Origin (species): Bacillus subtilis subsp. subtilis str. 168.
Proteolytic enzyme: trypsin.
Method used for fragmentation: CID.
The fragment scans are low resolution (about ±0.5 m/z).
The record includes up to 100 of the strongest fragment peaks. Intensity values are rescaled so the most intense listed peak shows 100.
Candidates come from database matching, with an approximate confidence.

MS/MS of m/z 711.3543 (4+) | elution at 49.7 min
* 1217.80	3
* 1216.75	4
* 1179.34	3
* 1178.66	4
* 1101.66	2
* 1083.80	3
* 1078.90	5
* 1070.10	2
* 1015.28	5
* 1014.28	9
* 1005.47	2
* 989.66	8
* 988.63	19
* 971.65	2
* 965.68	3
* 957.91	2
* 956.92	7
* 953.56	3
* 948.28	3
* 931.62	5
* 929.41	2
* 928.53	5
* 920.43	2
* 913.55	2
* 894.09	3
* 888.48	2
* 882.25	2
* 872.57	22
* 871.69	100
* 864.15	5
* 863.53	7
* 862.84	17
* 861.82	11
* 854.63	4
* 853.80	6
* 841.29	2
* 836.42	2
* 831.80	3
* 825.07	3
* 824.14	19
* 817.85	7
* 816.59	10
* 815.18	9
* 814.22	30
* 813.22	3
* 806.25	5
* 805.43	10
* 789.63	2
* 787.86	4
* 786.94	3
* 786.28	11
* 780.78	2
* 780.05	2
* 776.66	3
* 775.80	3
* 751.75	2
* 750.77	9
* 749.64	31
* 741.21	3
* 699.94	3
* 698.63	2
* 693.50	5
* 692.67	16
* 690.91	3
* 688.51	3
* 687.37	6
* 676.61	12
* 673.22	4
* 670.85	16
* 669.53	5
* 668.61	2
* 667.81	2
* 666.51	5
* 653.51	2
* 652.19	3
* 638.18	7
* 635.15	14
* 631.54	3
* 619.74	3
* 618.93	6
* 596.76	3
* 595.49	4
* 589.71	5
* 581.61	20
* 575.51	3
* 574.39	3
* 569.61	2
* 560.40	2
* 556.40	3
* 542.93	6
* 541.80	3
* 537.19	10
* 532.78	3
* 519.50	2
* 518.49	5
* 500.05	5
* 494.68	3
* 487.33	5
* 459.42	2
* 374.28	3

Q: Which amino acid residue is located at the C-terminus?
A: Arginine, written R.

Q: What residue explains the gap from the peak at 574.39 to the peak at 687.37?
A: Observed 112.98, residue mass 113.08, matched to leucine or isoleucine (L/I).

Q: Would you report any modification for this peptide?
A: No, there is none to report.

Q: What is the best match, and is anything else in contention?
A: YPIISIEDGLDENDWEGHKLLTER (99%)

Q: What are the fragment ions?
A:
m/z 871.69: y14++
m/z 749.64: y12++
m/z 814.22: y13++
m/z 581.61: y14+++
m/z 824.14: y21+++
m/z 988.63: b9
m/z 692.67: y11++
m/z 635.15: y10++
m/z 676.61: y17+++
m/z 786.28: y20+++
m/z 861.82: y22+++
m/z 816.59: b7
m/z 1014.28: y17++
m/z 989.66: b9 iso1
m/z 687.37: b6
m/z 931.62: b8
m/z 487.33: b4
m/z 1216.75: b11
m/z 374.28: b3
m/z 574.39: b5
m/z 953.56: y8
m/z 1217.80: b11 iso1
m/z 688.51: b6 iso1
m/z 1101.66: b10